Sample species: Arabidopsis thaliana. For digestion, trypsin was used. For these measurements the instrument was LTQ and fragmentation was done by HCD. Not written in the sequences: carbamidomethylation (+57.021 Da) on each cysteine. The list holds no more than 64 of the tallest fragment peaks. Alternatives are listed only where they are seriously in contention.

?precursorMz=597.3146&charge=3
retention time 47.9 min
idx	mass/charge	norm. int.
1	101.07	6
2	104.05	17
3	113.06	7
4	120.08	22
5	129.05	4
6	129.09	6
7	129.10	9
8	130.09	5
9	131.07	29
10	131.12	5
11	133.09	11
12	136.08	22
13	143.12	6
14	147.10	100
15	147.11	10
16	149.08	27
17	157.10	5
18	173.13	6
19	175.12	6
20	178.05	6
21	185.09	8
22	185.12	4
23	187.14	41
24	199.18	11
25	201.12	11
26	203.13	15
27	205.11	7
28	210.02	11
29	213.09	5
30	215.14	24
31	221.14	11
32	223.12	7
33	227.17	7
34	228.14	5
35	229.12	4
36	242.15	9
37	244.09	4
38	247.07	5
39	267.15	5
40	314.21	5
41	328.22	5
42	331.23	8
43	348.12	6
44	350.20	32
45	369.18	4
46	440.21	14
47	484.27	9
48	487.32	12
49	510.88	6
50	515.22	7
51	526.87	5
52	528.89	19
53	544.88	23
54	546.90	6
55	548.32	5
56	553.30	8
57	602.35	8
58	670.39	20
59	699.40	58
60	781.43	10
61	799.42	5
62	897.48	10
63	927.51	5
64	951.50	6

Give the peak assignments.
147.11 y1, 331.23 y3, 487.32 y5, 602.35 y6, 699.40 y7, 350.20 y7 2+, 927.51 y9, 215.14 b2, 328.22 b3, 129.10 y1-H2O, 130.09 y1-NH3, 314.21 y3-NH3, 187.14 a2, 228.14 int. GVA, 348.12 int. TMD, 369.18 int. PDGV, 440.21 int. PDGVA, 553.30 int. PDGVAI, 104.05 Imm-M

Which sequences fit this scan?
TILSSETMDIPDGVAIK
Chance of being right: 0.99
Alternative assignments: none close